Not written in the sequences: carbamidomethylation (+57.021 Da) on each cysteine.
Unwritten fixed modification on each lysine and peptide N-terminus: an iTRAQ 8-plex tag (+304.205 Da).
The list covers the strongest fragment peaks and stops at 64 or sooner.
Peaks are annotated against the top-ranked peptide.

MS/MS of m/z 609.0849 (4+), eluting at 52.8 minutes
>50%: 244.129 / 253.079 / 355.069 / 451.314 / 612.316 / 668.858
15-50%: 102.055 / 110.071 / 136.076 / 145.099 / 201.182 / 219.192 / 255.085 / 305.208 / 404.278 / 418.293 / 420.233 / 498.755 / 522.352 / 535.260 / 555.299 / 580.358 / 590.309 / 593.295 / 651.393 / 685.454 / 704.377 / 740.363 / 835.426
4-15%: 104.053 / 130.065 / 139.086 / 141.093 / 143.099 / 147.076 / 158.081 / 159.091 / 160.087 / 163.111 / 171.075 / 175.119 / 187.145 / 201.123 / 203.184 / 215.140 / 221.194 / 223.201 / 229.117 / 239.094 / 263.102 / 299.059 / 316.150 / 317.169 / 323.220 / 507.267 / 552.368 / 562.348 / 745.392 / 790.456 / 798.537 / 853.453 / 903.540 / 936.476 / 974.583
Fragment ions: 102.055 = Imm-E, 110.071 = Imm-H, 305.208 = cleaved tag, 420.233 = b1, 451.314 = y1, 498.755 = b6++, 507.267 = a2, 535.260 = b2, 555.299 = b7++, 562.348 = y2-H2O, 580.358 = y2, 612.316 = b8++, 651.393 = y3, 668.858 = b9++, 704.377 = b10++, 745.392 = b4, 835.426 = b12++
Peptide: DDPLHNLNLAFDIAEK [high, 99%]
Modified residues: only the fixed ones
Formula: C95[13C]14H173N27[15N]2O33
Backbone bonds with an ion: 12 of 15
Protein match: Putative alpha-actinin, sarcomeric isoform X2 (C7M84_004825, A0A423TJG5)
Protein's organism: Penaeus vannamei

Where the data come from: Sample species: Penaeus vannamei. Sample conditions: material: hepatopancreas; treatment: white spot syndrome virus infection; time: 12 h post infection. Proteins were proteolysed with trypsin. The mass spectrometer was Q Exactive HF.